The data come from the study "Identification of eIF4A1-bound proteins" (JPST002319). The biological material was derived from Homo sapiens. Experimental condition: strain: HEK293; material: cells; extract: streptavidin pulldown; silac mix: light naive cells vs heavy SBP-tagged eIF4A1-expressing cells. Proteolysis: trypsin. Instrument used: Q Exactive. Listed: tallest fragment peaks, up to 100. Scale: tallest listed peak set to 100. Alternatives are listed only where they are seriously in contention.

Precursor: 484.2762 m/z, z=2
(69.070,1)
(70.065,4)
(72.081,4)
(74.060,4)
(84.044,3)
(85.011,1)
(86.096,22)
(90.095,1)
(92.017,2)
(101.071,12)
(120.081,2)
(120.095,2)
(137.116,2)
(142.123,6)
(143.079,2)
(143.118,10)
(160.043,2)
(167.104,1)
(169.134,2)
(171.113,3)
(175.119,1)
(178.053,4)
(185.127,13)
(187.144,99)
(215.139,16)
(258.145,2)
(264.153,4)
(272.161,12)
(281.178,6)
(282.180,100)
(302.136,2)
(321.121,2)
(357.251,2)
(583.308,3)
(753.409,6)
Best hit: TIGISVDPR[Label:13C(6)15N(4)] (confidence 98%)
PTMs: a heavy SILAC label on R9; Precursor error: +0.5 ppm; Matched intensity: 84%; Bonds covered: 5 of 8; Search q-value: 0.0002; Protein: Large ribosomal subunit protein eL13 (RPL13, P26373); Protein's organism: Homo sapiens; Measured neutral mass: 966.538 Da; Order not shown by the fragments: T1-I2, S5-D7
Fragment assignments: 185.13 y1+ +R[Label:13C(6)15N(4)] | 282.18 y2+ +P | 583.31 y5+ +SVD | 753.41 y7+ +GI | 215.14 b2+ +TI | 272.16 b3+ +G | 74.06 a1+ | 187.14 a2+ | 143.12 internal IG-CO | 171.11 internal IG | 258.15 internal GIS | 302.14 internal SVD | 70.07 imm. P | 72.08 imm. V | 86.10 imm. L/I